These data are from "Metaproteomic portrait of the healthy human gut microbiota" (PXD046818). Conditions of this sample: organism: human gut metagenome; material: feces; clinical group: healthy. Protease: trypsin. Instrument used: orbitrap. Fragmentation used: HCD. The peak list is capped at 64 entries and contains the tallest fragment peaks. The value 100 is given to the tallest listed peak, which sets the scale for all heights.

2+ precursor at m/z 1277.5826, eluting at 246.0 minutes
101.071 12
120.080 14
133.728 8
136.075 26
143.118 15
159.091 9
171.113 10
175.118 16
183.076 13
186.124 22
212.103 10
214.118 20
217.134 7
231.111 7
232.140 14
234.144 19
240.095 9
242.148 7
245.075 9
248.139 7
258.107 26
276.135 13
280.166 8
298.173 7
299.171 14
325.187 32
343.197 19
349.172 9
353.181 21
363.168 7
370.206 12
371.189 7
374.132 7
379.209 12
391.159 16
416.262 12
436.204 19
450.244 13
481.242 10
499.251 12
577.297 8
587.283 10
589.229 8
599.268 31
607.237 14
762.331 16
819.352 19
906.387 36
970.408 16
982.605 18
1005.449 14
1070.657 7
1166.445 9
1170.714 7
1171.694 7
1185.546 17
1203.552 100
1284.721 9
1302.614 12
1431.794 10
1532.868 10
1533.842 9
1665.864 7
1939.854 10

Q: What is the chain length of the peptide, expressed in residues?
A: Length: 23 residues.

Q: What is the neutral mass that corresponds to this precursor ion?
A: Take the m/z, subtract 1.00728, multiply what remains by 2, and you get 2553.151 Da.

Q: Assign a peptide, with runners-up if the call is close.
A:
#1 EAGIQFDESQFVPTVSGYYSDSK (prob. 99%)

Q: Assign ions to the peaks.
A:
1203.55  y11
906.39  y8
599.27  y5
258.11  b3
136.08  imm. Y
353.18  b4-H2O
343.20  a4
436.20  y4
819.35  y7
234.14  y2
1185.55  y11-H2O
762.33  y6
391.16  internal QFD
143.12  internal GI-CO
299.17  internal GIQ
120.08  imm. F
1005.45  y9
183.08  b2-H2O
276.14  internal QF
370.21  internal AGIQ
101.07  imm. Q
1302.61  y12
499.25  b5
481.24  b5-H2O
171.11  internal GI
240.10  b3-H2O
245.08  internal DE
349.17  y3
248.14  internal QF-CO
363.17  internal SQF
242.15  internal IQ
371.19  b4

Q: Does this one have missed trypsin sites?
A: No missed sites.

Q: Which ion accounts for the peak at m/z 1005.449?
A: You are looking at y9 at m/z 1005.449, which corresponds to the last 9 residues (VSGYYSDSK), charge 1+.

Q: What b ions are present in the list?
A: b3, b4 and b5.

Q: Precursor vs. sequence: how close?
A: Using the theoretical m/z of 1277.5846, one obtains an error of -1.6 ppm.